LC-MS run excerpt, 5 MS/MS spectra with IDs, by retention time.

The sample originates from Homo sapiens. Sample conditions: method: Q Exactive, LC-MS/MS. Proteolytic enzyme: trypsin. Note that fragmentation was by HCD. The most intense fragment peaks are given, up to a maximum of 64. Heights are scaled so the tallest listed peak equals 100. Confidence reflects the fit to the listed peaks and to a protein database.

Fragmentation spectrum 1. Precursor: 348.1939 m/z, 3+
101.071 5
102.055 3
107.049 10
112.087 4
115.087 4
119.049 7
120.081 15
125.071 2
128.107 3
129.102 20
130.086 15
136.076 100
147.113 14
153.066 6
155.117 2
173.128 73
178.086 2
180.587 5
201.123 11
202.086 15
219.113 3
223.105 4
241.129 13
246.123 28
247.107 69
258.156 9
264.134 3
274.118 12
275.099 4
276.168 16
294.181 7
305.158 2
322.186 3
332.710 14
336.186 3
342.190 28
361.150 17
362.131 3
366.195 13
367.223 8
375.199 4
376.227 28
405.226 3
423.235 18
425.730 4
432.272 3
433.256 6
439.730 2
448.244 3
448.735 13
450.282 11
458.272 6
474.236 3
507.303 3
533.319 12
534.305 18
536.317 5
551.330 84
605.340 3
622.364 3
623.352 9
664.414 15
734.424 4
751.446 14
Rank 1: QYSLTRFK 0.99
Residues whose order the peaks leave open: Q1-Y2
Identified fragments:
m/z 101.071: a1
m/z 112.087: imm(R-NH3)
m/z 120.081: imm(F)
m/z 129.102: y1-H2O
m/z 130.086: y1-NH3
m/z 136.076: imm(Y)
m/z 147.113: y1
m/z 173.128: internal SL-CO
m/z 201.123: internal SL
m/z 258.156: internal TR
m/z 264.134: a2
m/z 274.118: b2-H2O
m/z 275.099: b2-NH3
m/z 276.168: y4²⁺
m/z 294.181: y2
m/z 332.710: y5²⁺
m/z 342.190: prec-H2O³⁺
m/z 361.150: b3-H2O
m/z 362.131: b3-NH3
m/z 366.195: b6-H2O²⁺
m/z 367.223: y6-H2O²⁺
m/z 375.199: b6²⁺
m/z 376.227: y6²⁺
m/z 405.226: internal TRF
m/z 432.272: y3-H2O
m/z 433.256: y3-NH3
m/z 439.730: b7-H2O²⁺
m/z 448.735: b7²⁺
m/z 450.282: y3
m/z 458.272: internal SLTR
m/z 474.236: b4-H2O
m/z 533.319: y4-H2O
m/z 534.305: y4-NH3
m/z 551.330: y4
m/z 664.414: y5
m/z 734.424: y6-NH3
m/z 751.446: y6

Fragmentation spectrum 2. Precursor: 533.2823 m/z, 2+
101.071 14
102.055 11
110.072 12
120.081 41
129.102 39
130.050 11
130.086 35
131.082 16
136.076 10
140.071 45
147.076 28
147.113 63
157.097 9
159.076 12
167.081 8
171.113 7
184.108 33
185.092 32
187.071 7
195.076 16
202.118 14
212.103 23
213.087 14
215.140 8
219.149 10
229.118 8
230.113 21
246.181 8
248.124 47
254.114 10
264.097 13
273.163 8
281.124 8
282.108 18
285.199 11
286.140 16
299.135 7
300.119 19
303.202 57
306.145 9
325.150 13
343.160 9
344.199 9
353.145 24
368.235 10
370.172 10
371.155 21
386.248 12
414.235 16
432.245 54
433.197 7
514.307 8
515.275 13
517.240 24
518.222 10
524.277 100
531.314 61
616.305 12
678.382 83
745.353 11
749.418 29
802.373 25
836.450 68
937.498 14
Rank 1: QTSAFVEGVK 0.99
Residues whose order the peaks leave open: none
Identified fragments:
m/z 101.071: a1
m/z 102.055: imm(E)
m/z 120.081: imm(F)
m/z 129.102: y1-H2O
m/z 130.086: y1-NH3
m/z 131.082: internal SA-CO
m/z 147.113: y1
m/z 157.097: internal GV
m/z 159.076: internal SA
m/z 187.071: internal EG
m/z 202.118: a2
m/z 212.103: b2-H2O
m/z 213.087: b2-NH3
m/z 229.118: internal VE
m/z 230.113: b2
m/z 246.181: y2
m/z 286.140: internal VEG
m/z 299.135: b3-H2O
m/z 300.119: b3-NH3
m/z 303.202: y3
m/z 306.145: internal SAF
m/z 370.172: b4-H2O
m/z 371.155: b4-NH3
m/z 414.235: y4-H2O
m/z 432.245: y4
m/z 517.240: b5-H2O
m/z 518.222: b5-NH3
m/z 524.277: prec-H2O²⁺
m/z 531.314: y5
m/z 616.305: b6-H2O
m/z 678.382: y6
m/z 745.353: b7-H2O
m/z 749.418: y7
m/z 802.373: b8-H2O
m/z 836.450: y8
m/z 937.498: y9

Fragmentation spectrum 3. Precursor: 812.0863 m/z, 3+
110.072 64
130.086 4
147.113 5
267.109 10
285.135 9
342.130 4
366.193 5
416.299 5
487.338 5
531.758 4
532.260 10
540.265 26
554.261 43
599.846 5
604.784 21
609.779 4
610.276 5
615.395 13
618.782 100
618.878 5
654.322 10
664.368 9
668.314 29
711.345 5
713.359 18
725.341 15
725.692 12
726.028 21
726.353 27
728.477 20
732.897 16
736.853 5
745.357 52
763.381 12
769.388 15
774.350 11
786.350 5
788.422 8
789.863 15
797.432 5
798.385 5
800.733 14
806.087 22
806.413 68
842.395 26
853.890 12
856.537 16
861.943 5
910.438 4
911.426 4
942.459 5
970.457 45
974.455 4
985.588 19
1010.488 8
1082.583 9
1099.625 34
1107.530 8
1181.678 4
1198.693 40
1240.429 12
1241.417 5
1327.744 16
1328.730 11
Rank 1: AQREVEEQHEVNEQLQARIK 0.99
Residues whose order the peaks leave open: A1-E6, R18-I19
Identified fragments:
m/z 110.072: imm(H)
m/z 130.086: y1-NH3
m/z 147.113: y1
m/z 267.109: internal HE
m/z 416.299: y3
m/z 487.338: y4
m/z 554.261: b9²⁺
m/z 599.846: y10²⁺
m/z 609.779: b10-H2O²⁺
m/z 610.276: b10-NH3²⁺
m/z 615.395: y5
m/z 618.782: b10²⁺
m/z 664.368: y11²⁺
m/z 668.314: b11²⁺
m/z 713.359: b6
m/z 725.341: b12²⁺
m/z 728.477: y6
m/z 732.897: y12²⁺
m/z 788.422: y13-NH3²⁺
m/z 789.863: b13²⁺
m/z 806.087: prec-H2O³⁺
m/z 806.413: prec-NH3³⁺
m/z 842.395: b7
m/z 853.890: b14²⁺
m/z 856.537: y7
m/z 910.438: b15²⁺
m/z 942.459: a8
m/z 970.457: b8
m/z 974.455: b16²⁺
m/z 985.588: y8
m/z 1082.583: y9-NH3
m/z 1099.625: y9
m/z 1107.530: b9
m/z 1181.678: y10-NH3
m/z 1198.693: y10
m/z 1327.744: y11

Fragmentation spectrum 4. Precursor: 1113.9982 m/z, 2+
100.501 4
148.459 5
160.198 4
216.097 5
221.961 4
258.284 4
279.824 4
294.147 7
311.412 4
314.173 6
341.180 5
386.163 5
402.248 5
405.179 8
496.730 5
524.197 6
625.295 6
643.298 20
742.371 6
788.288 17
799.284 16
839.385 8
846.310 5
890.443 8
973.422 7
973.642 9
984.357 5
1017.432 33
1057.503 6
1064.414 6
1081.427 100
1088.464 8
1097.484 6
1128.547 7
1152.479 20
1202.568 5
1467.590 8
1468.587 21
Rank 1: VSGSATGTVSDLAPGQSGMDDM(+15.99)K 0.90
Residues whose order the peaks leave open: V1-V9, S10-L12, G15-Q16, S17-M19, M22-K23
Identified fragments:
m/z 216.097: internal QS
m/z 294.147: y2
m/z 524.197: y4
m/z 643.298: b8-H2O
m/z 742.371: b9-H2O
m/z 799.284: y7
m/z 984.357: y9
m/z 1057.503: b12-H2O
m/z 1064.414: y10-NH3
m/z 1081.427: y10
m/z 1088.464: y11-CH4SO
m/z 1128.547: b13-H2O
m/z 1152.479: y11
m/z 1467.590: y14

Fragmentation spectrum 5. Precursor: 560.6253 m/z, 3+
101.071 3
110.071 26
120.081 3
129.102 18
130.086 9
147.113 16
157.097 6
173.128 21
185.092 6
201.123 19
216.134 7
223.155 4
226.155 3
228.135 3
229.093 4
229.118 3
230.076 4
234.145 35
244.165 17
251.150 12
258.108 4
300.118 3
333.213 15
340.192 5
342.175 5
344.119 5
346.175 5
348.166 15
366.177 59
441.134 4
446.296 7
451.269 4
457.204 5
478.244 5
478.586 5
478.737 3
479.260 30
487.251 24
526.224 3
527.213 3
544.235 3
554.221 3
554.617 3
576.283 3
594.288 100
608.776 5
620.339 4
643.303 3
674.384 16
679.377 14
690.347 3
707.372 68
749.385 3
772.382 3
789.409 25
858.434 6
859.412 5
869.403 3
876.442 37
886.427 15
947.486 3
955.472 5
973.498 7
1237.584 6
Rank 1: DIHLDLPSN(+0.98)NNLVSK 0.90; else DIHLDLPSNNN(+0.98)LVSK 0.05
Residues whose order the peaks leave open: D1-I2
Identified fragments, assuming the first:
m/z 110.071: imm(H)
m/z 129.102: y1-H2O
m/z 130.086: y1-NH3
m/z 147.113: y1
m/z 157.097: internal PS-CO
m/z 185.092: internal PS
m/z 201.123: a2
m/z 216.134: y2-H2O
m/z 223.155: internal IH-CO
m/z 228.135: internal NL
m/z 229.093: internal NN
m/z 229.118: b2
m/z 230.076: internal N(+0.98)N
m/z 234.145: y2
m/z 251.150: internal IH
m/z 300.118: internal PSN(+0.98)
m/z 333.213: y3
m/z 342.175: internal NNL
m/z 344.119: internal N(+0.98)NN
m/z 348.166: b3-H2O
m/z 366.177: b3
m/z 446.296: y4
m/z 451.269: a4
m/z 457.204: internal N(+0.98)NNL
m/z 478.244: y9-H2O²⁺
m/z 478.737: y9-NH3²⁺
m/z 479.260: b4
m/z 487.251: y9²⁺
m/z 554.617: prec-H2O³⁺
m/z 576.283: b5-H2O
m/z 594.288: b5
m/z 674.384: y6
m/z 679.377: a6
m/z 707.372: b6
m/z 772.382: y7-NH3
m/z 789.409: y7
m/z 858.434: y8-H2O
m/z 859.412: y8-NH3
m/z 876.442: y8
m/z 973.498: y9